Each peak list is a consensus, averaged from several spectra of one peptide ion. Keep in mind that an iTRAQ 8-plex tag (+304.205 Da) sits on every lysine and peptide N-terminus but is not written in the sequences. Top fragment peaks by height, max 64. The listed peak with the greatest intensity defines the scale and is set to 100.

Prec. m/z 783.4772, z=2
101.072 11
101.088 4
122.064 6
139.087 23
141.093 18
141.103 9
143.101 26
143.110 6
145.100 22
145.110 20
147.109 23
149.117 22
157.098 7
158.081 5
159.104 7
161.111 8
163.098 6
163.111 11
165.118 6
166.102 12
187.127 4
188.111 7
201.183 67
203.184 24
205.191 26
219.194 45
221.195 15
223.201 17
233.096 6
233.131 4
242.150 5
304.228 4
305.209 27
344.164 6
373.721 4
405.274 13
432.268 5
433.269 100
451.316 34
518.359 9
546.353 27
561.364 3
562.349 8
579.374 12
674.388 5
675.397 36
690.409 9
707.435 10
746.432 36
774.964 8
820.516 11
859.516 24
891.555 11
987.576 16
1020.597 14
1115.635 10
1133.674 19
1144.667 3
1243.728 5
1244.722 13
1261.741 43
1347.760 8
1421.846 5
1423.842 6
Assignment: QIEALQQK
Assignment confidence: almost certain, 99%
Mods: only the fixed ones; Formula: C55[13C]14H120N18[15N]2O20; Calculated mass: 1564.9398 Da; Matched intensity: 45%; Cleavages seen: 7 of 7; Source protein: Aconitate hydratase B (acnB, P36683); Organism: Escherichia coli
Assignments: 433.269 [b1]; 675.397 [b3]; 746.432 [b4]; 451.316 [y1]; 546.353 [b2]; 305.209 [whole tag]; 859.516 [b5]; 1133.674 [y7]; 987.576 [b6]; 1020.597 [y6]; 405.274 [a1]; 579.374 [y2]; 891.555 [y5]; 820.516 [y4]; 101.072 [imm Q]; 1115.635 [b7]; 707.435 [y3]; 690.409 [y3-NH3]; 518.359 [a2]; 562.349 [y2-NH3]; 774.964 [parent-NH3^2]; 242.150 [internal LQ]; 561.364 [y2-H2O]

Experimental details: Organism of origin: Escherichia coli. Fragmentation: HCD.